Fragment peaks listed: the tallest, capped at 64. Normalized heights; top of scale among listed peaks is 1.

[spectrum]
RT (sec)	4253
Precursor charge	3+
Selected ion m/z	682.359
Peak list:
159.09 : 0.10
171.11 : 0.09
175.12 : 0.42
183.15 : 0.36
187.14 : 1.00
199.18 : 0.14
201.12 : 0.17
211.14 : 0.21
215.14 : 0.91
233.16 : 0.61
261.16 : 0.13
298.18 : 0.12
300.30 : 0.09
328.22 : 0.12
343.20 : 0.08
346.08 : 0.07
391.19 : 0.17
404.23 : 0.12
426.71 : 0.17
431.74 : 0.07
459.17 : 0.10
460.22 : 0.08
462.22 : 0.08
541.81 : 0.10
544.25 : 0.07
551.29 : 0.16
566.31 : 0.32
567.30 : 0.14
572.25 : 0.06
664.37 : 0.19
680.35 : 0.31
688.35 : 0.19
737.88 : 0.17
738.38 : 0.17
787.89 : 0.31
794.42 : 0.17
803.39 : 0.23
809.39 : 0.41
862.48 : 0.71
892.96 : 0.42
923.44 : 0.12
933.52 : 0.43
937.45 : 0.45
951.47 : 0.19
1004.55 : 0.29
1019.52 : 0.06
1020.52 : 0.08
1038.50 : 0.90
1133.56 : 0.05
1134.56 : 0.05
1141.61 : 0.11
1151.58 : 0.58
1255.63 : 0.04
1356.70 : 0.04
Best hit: FLPLSMTNHAAPTLFGTAR - almost certain, 99%
Molecular formula: C93H145N25O25S
Calculated monoisotopic mass: 2044.0564 Da
Backbone bonds with an ion: 11 of 18
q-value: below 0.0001
From protein: DNA polymerase epsilon subunit 2 (Pole2, O54956)
Position in protein: 106-124
Residues the ladder does not order: F1-L2, P3-L4, S5-M6, T7-N8, P12-T13, G16-A18
Peak labels:
175.12: y1
404.23: y4
551.29: y5
664.37: y6
862.48: y8
431.74: y8^2
933.52: y9
1004.55: y10
1141.61: y11
1356.70: y13
787.89: y15^2
892.96: y17^2
261.16: b2
233.16: a2
298.18: int PLS

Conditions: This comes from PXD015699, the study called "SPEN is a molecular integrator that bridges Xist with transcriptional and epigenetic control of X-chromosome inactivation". Organism of origin: Mus musculus. Enzyme used for proteolysis: trypsin. Note that the data were acquired on Q Exactive HF-X with HCD fragmentation.